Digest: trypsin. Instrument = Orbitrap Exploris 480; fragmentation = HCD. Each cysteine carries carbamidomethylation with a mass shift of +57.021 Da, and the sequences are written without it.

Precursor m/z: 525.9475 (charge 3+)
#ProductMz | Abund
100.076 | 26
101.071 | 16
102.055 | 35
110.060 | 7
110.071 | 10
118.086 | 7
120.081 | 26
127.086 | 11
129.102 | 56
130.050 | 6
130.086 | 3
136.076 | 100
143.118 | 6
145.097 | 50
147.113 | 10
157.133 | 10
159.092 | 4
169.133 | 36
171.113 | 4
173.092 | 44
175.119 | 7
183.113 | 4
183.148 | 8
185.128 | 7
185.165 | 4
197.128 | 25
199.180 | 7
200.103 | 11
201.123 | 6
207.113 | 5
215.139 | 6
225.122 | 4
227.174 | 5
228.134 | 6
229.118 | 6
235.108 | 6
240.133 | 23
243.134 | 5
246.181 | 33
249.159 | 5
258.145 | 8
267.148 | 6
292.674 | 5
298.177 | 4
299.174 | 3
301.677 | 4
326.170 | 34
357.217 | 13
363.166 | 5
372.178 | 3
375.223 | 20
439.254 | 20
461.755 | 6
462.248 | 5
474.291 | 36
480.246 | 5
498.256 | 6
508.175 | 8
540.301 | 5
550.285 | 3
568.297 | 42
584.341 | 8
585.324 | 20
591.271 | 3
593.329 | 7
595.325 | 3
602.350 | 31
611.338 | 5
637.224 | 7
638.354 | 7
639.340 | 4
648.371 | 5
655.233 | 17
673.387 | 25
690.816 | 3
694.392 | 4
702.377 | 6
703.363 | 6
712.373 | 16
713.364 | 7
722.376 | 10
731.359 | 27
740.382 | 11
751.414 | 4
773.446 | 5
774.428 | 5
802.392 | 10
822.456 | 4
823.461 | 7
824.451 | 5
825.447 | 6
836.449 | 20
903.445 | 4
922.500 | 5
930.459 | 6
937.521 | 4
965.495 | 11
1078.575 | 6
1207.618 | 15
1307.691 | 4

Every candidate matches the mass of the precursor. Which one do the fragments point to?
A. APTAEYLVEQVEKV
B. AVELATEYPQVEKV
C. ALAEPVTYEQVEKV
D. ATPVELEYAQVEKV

ATPVELEYAQVEKV (D). Matched b and y ions per candidate: 6 for A, 9 for B, 8 for C and 17 for D.

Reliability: high, 99%
Identified fragments: 118.086: y1+ +V, 246.181: y2+ +K, 375.223: y3+ +E, 474.291: y4+ +V, 602.350: y5+ +Q, 301.677: y5++, 673.387: y6+ +A, 836.449: y7+ +Y, 965.495: y8+ +E, 1078.575: y9+ +L, 1207.618: y10+ +E, 702.377: y12++ +PV, 173.092: b2+ +AT, 498.256: b5+ +PVE, 611.338: b6+ +L, 740.382: b7+ +E, 903.445: b8+ +Y, 100.076: y1-H2O+, 357.217: y3-H2O+, 584.341: y5-H2O+, 585.324: y5-NH3+, 292.674: y5-H2O++, 480.246: b5-H2O+, 593.329: b6-H2O+, 722.376: b7-H2O+, 145.097: a2+, 169.133: int PV-CO, 197.128: int PV, 200.103: int AQ, 201.123: int VE-CO, 207.113: int YA-CO, 215.139: int EL-CO, 225.122: int EL-H2O, 228.134: int QV, 229.118: int VE, 235.108: int YA, 240.133: int EK-H2O, 243.134: int EL, 258.145: int EK, 298.177: int TPV, 326.170: int PVE, 363.166: int YAQ, 372.178: int ELE, 439.254: int PVEL, 568.297: int PVELE, 731.359: int PVELEY, 101.071: imm(Q), 102.055: imm(E), 136.076: imm(Y)